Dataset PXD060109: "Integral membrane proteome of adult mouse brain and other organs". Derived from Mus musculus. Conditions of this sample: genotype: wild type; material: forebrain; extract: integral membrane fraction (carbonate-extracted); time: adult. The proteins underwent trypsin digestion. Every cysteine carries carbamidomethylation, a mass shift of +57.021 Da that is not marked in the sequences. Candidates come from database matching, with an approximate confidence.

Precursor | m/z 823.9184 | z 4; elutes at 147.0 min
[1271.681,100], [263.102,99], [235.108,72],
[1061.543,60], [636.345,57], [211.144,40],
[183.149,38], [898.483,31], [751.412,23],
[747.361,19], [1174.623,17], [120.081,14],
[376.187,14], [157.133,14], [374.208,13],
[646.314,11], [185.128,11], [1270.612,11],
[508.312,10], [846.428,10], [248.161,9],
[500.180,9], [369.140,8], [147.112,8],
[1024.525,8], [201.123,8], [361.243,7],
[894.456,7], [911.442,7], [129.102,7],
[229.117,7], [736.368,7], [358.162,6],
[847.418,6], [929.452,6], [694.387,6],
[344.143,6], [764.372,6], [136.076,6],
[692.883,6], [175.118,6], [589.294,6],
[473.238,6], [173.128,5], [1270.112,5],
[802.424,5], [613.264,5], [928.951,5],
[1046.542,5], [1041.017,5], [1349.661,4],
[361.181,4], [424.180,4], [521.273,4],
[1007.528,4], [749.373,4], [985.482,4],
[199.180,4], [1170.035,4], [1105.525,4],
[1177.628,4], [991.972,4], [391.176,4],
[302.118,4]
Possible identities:
- ALVEDIISLEEVDEDMKSVVEALKDNFNK, strong, 90%
Mods: none; Theoretical neutral mass: 3291.6432 Da; Share of listed intensity explained: 16%; Backbone bonds with an ion: 7 of 28; Species: Mus musculus; Stretches of unproven order: A1-L2, V3-I7, S8-L9, V12-V19, V20-N28
Labelled peaks: 120.081 F immonium, 129.102 y1-H2O, 147.112 y1, 157.133 a2, 185.128 b2, 1041.017 y18++, 1061.543 y9-NH3, 1105.525 y19++, 1170.035 y20++, 1177.628 y10, 1270.112 y22++, 1270.612 y22++ isotope